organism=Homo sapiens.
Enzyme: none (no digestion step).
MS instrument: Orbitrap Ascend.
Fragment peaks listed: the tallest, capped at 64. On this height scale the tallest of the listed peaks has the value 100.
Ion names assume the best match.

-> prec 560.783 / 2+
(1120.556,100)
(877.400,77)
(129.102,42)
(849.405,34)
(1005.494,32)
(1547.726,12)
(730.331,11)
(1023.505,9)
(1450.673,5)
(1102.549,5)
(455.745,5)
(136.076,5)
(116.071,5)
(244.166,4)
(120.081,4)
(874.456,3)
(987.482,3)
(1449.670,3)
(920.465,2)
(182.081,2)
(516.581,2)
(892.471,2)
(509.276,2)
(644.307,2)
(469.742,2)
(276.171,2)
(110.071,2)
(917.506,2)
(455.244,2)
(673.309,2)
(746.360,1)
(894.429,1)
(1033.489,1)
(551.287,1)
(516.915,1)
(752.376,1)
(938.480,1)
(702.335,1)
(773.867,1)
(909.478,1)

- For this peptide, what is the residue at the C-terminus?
  It is proline (P).

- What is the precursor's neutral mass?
  1119.551 Da [(m/z − 1.00728) × 2].

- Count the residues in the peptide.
  11 residues in total.

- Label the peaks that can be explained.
  116.07 (y(1)+ +P), 244.17 (y(2)+ +K), 892.47 (y(9)+), 673.31 (b(7)+), 730.33 (b(8)+ +G), 877.40 (b(9)+ +F), 1005.49 (b(10)+ +K), 874.46 (y(9)-H2O+), 987.48 (b(10)-H2O+), 702.34 (a(8)+), 849.41 (a(9)+), 1120.56 (parent+), 120.08 (F immonium)

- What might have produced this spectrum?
  MPRGSGSGFKP
Posterior probability: 99%
Also possible: -